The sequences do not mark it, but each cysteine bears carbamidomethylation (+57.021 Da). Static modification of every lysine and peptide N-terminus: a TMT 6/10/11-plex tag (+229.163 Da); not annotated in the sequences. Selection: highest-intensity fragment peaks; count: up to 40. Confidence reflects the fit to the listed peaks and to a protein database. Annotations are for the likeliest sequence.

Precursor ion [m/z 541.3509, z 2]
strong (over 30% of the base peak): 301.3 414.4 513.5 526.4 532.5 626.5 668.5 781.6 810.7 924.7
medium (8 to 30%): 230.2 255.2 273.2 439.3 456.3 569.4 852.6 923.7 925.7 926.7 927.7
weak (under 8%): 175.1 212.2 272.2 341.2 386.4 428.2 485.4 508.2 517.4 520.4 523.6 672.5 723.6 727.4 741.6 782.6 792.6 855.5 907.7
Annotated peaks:
y1: 175.1
y2-NH3: 255.2
y2: 272.2
a1: 273.2
b1: 301.3
y3-H2O: 341.2
a2: 386.4
b2: 414.4
y4-NH3: 439.3
y4: 456.3
a3: 485.4
b3: 513.5
parent-H2O 2+: 532.5
y5: 569.4
b4: 626.5
y6: 668.5
b5: 723.6
y7: 781.6
b6-H2O: 792.6
b6: 810.7
b7: 907.7
Match: ALVLPSPR (0.99)
Modifications: only the fixed ones
Monoisotopic mass: 1080.6858 Da
Cleavages seen: 7 of 7
Protein match: DNA ligase 1 (LIG1, P18858)
Residues: 814-821
Species: Homo sapiens

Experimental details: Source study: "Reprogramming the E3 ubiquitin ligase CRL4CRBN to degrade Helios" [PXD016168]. Species of origin: Homo sapiens. Experimental condition: run type: fraction series; strain: Jurkat; material: cells; health: T-cell acute lymphoblastic leukemia cell line; time: 4 hours; tmt channels: vehicle (DMSO) x3, ALV1 1 µM, ALV2 1 µM; fraction: 19. The proteins underwent trypsin digestion. MS2 spectra: CID, acquired on Orbitrap Fusion Lumos. The fragment scans are low resolution (about ±0.5 m/z).